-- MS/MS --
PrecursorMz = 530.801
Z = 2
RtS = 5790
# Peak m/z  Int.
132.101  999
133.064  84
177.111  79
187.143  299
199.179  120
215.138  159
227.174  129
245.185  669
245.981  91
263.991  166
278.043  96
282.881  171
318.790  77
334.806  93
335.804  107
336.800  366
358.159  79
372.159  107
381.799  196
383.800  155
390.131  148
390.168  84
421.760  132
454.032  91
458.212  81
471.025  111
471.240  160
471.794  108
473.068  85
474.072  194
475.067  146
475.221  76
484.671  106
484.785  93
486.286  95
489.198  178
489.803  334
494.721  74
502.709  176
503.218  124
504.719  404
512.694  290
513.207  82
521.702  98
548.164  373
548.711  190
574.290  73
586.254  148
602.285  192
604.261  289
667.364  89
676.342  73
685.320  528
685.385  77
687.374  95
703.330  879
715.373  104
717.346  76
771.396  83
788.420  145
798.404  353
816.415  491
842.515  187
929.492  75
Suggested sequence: TLMEEVLLL (99%)
Theoretical neutral mass: 1059.5886 Da
Bond coverage: 6 of 8
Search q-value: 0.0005
Observed mass: 1059.587 Da
Residues the ladder does not order: T1-L2, M3-E4
Peak identities:
ion	m/z
y1	132.101
a2	187.143
b2	215.138
y2-H2O	227.174
y2	245.185
int. EEV	358.159
int. MEE	390.131
int. EEVL	471.240
b4	475.221
int. MEEV	489.198
int. LMEE	503.218
b5-H2O	586.254
b5	604.261
b6-H2O	685.320
b6	703.330
a7	788.420
b7-H2O	798.404
b7	816.415
b8	929.492

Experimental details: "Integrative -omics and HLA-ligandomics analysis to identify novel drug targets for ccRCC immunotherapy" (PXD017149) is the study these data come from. The sample was prepared from Homo sapiens. Conditions of this sample: material: tumor tissue; clinical group: clear cell renal cell carcinoma; extract: HLA class I peptides (W6/32 immunoprecipitation). Take into account that no protease digestion was applied to these peptides. The fragmentation method was HCD, and the measurements were made on LTQ Orbitrap.